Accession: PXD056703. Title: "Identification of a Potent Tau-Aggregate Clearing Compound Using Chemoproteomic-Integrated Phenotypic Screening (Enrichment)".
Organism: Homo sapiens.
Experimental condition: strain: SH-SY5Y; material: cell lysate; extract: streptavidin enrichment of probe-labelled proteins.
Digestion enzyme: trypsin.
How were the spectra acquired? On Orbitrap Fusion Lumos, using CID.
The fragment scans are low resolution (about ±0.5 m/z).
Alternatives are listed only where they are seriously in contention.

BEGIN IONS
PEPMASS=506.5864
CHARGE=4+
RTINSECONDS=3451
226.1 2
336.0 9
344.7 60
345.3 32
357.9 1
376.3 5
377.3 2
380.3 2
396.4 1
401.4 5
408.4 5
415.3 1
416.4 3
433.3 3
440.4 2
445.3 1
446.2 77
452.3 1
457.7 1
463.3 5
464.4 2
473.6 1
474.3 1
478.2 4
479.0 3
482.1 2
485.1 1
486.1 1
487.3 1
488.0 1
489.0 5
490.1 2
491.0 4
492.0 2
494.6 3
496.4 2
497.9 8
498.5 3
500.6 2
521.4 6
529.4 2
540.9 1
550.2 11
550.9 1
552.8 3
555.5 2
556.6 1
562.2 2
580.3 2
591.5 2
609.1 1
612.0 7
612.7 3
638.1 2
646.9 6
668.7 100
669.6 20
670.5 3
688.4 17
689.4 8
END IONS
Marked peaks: 344.7 = y4²⁺; 376.3 = y1; 377.3 = y1+i; 446.2 = b8³⁺; 463.3 = y2; 464.4 = y2+i; 550.2 = b11³⁺ or y11-H2O³⁺; 555.5 = b6²⁺; 591.5 = y3; 612.0 = b7²⁺; 668.7 = b8²⁺; 688.4 = y4; 689.4 = y4+i
Top hit: K(tmt)K(tmt)PTPVLLPQSK(tmt) - 55%; (tmt)-KK(tmt)PTPVLLPQSK(tmt) - 35%
From protein: Translocation protein SEC63 homolog (SEC63, Q9UGP8) | Residues: 534-545 | Taxon: Homo sapiens